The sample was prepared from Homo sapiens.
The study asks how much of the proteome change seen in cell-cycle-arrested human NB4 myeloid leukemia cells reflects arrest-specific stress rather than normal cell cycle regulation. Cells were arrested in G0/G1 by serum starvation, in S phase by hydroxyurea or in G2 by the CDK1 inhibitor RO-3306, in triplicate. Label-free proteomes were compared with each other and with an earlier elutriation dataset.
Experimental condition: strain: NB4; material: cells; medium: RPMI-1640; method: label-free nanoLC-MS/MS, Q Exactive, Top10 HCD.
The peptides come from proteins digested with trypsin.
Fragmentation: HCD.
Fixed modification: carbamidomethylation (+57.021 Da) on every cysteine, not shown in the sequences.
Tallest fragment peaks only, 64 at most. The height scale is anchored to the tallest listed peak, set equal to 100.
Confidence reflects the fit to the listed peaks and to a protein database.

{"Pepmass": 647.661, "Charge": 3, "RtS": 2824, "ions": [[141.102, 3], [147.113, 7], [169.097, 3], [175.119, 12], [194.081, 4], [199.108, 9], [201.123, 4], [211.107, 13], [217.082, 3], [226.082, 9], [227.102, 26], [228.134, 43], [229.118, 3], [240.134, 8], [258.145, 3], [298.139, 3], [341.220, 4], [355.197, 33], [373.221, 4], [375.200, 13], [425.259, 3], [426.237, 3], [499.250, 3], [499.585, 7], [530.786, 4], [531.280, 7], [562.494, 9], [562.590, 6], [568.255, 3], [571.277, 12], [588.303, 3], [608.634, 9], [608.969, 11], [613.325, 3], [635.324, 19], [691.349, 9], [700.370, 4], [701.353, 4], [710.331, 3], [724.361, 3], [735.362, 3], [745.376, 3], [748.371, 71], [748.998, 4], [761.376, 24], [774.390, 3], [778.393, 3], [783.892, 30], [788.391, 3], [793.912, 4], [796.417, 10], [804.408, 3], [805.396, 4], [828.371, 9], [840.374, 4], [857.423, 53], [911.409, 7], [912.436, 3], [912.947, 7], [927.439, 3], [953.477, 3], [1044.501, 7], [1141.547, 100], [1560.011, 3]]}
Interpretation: VQFAPEKPGPQ(+0.98)PSAETTR (very likely)
Modifications: deamidation on Q11 | Monoisotopic mass: 1939.9640 Da | Intensity explained: 71% | Protein match: Beta-arrestin-2 (ARRB2, P32121) | Location: 172-189 | Observed mass: 1939.961 Da | Stretches of unproven order: V1-Q2, P5-E6, G9-Q11, P12-T17
Interpreted peaks: 141.102 -> AP-CO internal, 169.097 -> AP internal, 175.119 -> y1, 199.108 -> PE-CO internal, 211.107 -> b2-NH3, 227.102 -> PE internal, 228.134 -> b2, 240.134 -> EK-H2O internal, 258.145 -> EK internal, 298.139 -> APE internal, 355.197 -> PEK internal, 375.200 -> b3, 426.237 -> APEK internal, 571.277 -> y11(2+), 635.324 -> y12(2+), 748.371 -> y14(2+), 761.376 -> y7, 783.892 -> y15(2+), 857.423 -> y16(2+), 912.947 -> y17-NH3(2+), 1044.501 -> y10, 1141.547 -> y11